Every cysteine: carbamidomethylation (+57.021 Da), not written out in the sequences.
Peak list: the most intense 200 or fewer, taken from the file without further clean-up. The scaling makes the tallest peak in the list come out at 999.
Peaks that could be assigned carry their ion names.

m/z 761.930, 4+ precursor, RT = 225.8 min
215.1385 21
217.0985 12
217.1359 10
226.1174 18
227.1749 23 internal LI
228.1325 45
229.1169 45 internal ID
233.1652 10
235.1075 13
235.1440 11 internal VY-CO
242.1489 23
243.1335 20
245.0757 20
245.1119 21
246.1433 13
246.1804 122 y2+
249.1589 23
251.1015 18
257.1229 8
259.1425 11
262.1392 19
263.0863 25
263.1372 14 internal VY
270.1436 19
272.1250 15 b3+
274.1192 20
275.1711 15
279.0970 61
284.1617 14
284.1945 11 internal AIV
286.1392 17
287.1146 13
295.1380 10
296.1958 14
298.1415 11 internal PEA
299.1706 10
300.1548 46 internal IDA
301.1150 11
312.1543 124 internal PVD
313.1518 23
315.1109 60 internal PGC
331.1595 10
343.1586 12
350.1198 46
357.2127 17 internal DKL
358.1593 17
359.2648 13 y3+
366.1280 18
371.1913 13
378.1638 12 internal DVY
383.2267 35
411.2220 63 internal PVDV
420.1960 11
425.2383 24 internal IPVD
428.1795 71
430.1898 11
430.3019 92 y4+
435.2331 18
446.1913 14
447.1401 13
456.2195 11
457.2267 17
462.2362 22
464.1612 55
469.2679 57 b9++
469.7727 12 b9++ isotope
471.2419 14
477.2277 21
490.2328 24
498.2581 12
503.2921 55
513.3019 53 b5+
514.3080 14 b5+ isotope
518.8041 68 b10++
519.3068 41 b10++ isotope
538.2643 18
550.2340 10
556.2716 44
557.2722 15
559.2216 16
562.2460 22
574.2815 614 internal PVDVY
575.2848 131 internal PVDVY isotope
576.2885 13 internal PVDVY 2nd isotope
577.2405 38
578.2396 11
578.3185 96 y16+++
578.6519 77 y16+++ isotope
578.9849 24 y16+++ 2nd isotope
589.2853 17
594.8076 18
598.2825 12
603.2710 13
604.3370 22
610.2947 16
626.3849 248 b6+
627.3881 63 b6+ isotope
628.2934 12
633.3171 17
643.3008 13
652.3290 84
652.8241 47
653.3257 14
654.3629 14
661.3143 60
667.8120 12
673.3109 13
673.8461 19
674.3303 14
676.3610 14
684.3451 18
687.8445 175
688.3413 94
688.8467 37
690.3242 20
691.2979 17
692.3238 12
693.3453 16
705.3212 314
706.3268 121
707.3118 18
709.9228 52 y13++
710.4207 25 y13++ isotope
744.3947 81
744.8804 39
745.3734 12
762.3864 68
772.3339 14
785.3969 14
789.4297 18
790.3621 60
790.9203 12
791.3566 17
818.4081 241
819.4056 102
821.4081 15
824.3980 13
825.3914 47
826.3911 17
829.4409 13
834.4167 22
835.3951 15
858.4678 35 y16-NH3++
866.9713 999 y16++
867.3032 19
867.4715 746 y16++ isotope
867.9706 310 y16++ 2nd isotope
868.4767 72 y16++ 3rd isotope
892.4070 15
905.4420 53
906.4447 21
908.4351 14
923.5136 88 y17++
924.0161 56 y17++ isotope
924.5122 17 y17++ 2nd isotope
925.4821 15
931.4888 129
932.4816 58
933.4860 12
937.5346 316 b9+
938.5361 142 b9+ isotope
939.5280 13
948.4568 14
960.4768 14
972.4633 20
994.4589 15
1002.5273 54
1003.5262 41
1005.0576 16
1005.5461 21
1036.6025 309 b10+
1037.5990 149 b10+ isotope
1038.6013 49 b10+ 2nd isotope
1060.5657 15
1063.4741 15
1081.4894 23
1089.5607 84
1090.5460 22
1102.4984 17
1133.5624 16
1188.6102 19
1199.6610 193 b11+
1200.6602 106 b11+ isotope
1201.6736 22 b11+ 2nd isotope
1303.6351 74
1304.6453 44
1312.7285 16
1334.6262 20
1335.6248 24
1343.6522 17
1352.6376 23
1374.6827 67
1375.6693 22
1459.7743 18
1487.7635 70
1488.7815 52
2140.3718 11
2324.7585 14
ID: GVDKLIPVDVYIPGCPPRPEAIIDAIVK
Probability correct: 90%
PTMs: only the fixed ones
Monoisotopic mass: 3043.6780 Da
Intensity explained: 56%
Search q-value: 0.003
Neutral mass: 3043.691 Da

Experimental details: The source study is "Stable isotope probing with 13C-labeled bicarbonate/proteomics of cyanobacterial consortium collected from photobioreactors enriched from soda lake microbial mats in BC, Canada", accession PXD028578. In terms of species, the sample is from Phormidium sp. OSCR. The sample: material: cell pellet; treatment: 13C-bicarbonate (2% 13C); setting: stirred photobioreactor, 16:8 h light:dark. The proteins underwent trypsin digestion. The instrument was Q Exactive, and the fragmentation method was HCD.